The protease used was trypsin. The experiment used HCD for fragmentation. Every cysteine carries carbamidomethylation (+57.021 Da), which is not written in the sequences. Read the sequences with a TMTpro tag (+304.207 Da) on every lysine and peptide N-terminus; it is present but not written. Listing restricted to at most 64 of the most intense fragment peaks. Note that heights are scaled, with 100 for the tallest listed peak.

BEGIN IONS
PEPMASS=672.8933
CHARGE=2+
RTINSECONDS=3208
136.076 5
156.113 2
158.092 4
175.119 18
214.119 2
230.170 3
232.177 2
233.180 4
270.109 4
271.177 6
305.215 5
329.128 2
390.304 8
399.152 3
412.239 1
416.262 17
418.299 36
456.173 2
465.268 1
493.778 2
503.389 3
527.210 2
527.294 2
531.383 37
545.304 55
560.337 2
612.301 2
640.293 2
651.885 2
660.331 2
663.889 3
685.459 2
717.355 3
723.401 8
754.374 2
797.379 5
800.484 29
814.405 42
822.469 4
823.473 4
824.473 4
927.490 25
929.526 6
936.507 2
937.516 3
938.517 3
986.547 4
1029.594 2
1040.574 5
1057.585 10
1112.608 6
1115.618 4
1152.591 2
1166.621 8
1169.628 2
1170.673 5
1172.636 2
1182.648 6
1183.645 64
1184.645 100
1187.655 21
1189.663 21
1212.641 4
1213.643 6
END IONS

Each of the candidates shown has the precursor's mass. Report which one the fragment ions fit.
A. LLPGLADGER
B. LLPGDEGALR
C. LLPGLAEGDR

The answer is B, LLPGDEGALR. The matched b and y ions number 9 for A, 15 for B and 9 for C.

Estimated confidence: 99%
Fragment matches: 158.092 = y1-NH3; 175.119 = y1; 270.109 = int PGD; 271.177 = y2-NH3; 305.215 = intact tag; 390.304 = a1; 399.152 = int PGDE; 416.262 = y4; 418.299 = b1; 456.173 = int PGDEG; 503.389 = a2; 527.210 = int PGDEGA; 527.294 = y5-H2O; 531.383 = b2; 545.304 = y5; 660.331 = y6; 663.889 = precursor-H2O^2+; 685.459 = b4; 717.355 = y7; 797.379 = y8-NH3; 800.484 = b5; 814.405 = y8; 927.490 = y9; 929.526 = b6; 986.547 = b7; 1029.594 = a8; 1057.585 = b8; 1170.673 = b9